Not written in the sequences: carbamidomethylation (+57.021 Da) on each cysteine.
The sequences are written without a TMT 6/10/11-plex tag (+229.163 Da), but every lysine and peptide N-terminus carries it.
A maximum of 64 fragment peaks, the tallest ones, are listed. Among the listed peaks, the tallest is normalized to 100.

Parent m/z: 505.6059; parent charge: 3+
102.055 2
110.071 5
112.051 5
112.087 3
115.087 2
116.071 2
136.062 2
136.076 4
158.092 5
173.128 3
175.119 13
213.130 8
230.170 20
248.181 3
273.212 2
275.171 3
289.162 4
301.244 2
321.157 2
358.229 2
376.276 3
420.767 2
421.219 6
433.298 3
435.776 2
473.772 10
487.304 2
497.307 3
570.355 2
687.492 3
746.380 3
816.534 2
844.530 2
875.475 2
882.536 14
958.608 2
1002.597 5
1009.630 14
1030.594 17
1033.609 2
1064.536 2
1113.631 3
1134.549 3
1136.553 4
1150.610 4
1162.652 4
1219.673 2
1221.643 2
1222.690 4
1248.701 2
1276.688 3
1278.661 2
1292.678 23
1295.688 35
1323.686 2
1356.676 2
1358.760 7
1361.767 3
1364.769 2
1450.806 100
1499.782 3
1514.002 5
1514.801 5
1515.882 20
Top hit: QKEADM[Oxidation]YR
Chance of being right: 0.90
Lower-ranked matches: none found
Calculated monoisotopic mass: 1513.7965 Da | Precursor mass error: -0.4 ppm | Backbone bonds with an ion: 4 of 7 | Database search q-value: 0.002 | Organism: Homo sapiens | Observed mass: 1513.796 Da | Residues the ladder does not order: K2-E3, A4-D5, M6-Y7
Fragment ions: [(175.119, "y1"), (358.229, "b1"), (844.530, "b3"), (1030.594, "b5"), (158.092, "y1-17"), (321.157, "y2-17"), (421.219, "y3-64"), (1113.631, "b6-64"), (1276.688, "b7-64"), (1323.686, "b7-17"), (687.492, "a2"), (816.534, "a3"), (1002.597, "a5"), (1514.801, "parent"), (102.055, "Imm-E"), (112.087, "Imm-R-17"), (136.076, "Imm-Y"), (230.170, "cleaved tag")]

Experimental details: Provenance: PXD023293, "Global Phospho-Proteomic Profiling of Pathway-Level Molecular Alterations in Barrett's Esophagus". Sample species: Homo sapiens. Peptides were generated by digestion with trypsin. The instrument was Q Exactive HF-X. Where isotope peaks gave a fragment's charge, it was converted to its singly charged m/z.